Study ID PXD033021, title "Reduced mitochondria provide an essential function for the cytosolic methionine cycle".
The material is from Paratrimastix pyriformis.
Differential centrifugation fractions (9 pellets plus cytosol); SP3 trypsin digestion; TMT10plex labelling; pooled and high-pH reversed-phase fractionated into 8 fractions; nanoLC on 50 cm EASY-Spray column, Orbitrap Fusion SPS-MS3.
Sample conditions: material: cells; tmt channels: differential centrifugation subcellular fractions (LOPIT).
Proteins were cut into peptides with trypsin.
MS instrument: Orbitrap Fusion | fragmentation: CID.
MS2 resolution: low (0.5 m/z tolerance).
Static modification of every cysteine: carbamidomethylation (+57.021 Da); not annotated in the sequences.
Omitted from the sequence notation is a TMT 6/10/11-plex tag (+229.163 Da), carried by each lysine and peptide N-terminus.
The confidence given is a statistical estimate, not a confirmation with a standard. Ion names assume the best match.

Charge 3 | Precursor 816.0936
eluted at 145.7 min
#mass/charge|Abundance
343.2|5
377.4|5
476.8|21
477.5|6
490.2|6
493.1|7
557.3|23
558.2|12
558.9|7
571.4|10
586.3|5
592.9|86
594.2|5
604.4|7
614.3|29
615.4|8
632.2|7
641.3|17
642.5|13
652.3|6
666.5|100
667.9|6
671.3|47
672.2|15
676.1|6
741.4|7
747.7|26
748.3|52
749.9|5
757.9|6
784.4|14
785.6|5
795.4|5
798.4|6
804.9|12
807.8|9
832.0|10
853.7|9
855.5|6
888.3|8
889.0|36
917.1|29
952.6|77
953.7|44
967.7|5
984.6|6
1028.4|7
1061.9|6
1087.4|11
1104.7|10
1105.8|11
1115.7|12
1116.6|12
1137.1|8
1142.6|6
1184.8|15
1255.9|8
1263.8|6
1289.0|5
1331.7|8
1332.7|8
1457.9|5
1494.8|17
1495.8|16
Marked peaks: 557.3 = y5; 614.3 = y6; 671.3 = y7; 784.4 = y8; 855.5 = y9; 952.6 = y10; 476.8 = y10++; 1115.7 = y11; 967.7 = y19++; 641.3 = b5; 853.7 = b7; 984.6 = b8; 1184.8 = b10; 592.9 = b10++; 1331.7 = b11; 666.5 = b11++; 1494.8 = b12; 748.3 = b12++; 832.0 = b14++; 917.1 = b16++; 1087.4 = b20++; 615.4 = y6 isotope; 672.2 = y7 isotope; 953.7 = y10 isotope; 1332.7 = b11 isotope; 1495.8 = b12 isotope
Plausible peptides:
#1 VLAGAPDMEAFYPALGGPDAVR (secure)
Chemical formula: C108[13C]4H173N26[15N]O32S; Error: +1.0 ppm; Bond coverage: 13 of 21; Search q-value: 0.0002; Protein match: Actin-binding protein F (PAPYR_115, A0ABQ8UXR4); Species: Paratrimastix pyriformis